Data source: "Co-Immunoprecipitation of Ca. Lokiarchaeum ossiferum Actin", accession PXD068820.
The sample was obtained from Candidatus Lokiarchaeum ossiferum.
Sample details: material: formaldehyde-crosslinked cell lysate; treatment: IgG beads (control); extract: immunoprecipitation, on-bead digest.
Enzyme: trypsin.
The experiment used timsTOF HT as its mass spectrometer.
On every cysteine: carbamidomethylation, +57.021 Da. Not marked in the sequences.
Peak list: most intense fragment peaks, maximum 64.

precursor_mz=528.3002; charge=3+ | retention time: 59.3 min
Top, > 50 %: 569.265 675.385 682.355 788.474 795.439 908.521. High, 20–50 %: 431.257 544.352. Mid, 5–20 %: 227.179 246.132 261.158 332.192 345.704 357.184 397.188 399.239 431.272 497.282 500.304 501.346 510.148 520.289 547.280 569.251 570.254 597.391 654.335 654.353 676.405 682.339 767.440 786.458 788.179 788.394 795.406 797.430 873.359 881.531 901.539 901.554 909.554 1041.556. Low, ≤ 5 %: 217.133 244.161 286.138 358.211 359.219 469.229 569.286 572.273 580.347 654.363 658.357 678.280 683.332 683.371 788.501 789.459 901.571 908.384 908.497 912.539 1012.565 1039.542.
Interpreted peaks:
mz,ion
261.158,y2
332.192,y3
357.184,b3
431.257,y4
520.289,b9(2+)
544.352,y5
569.265,b5
654.353,a6
658.357,y6-NH3
675.385,y6
682.355,b6
767.440,a7
788.474,y7
795.439,b7
901.554,y8
908.521,b8
1039.542,b9
Putative IDs:
#1 RAEPDILLMLVANK (99%)
Elemental formula: C70H123N19O20S
Backbone bonds with an ion: 9 of 13
Protein match: Roadblock/LAMTOR2 domain-containing protein (NEF87_002141, A0ABY6HTH6)
Residues: 261-274
Organism: Candidatus Lokiarchaeum